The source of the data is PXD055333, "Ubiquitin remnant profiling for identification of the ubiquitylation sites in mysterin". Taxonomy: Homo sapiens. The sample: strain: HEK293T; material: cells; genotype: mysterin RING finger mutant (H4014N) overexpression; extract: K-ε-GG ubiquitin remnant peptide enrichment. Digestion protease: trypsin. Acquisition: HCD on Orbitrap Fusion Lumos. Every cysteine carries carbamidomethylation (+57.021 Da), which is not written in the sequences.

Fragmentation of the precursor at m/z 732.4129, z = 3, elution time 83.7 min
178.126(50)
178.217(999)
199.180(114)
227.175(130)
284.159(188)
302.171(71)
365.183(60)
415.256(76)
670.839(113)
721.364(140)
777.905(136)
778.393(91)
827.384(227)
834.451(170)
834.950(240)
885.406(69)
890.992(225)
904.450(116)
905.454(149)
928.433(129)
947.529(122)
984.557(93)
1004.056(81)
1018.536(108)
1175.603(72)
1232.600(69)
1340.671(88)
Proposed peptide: STLLLLLTGK(+114.04)LTPTHGEMR
Probability: 99%
Mods: a diglycine remnant of ubiquitin on K10 | Elemental formula: C96H167N27O29S | Mass error: +1.1 ppm | Explained intensity: 53% | Bonds covered: 8 of 18 | From protein: ATP-binding cassette sub-family F member 1 (ABCF1, Q8NE71) | Position in protein: 665-683 | Observed mass: 2194.217 Da | Residues whose order the peaks leave open: S1-L3, G9-L11, P13-R19
Annotation: 827.384 y7, 928.433 y8, 1340.671 y11, 670.839 y11^2+, 721.364 y12^2+, 777.905 y13^2+, 834.451 y14^2+, 890.992 y15^2+, 947.529 y16^2+, 302.171 b3, 415.256 b4, 284.159 b3-H2O, 199.180 int LL-CO, 227.175 int LL, 834.950 y14^2+ M+1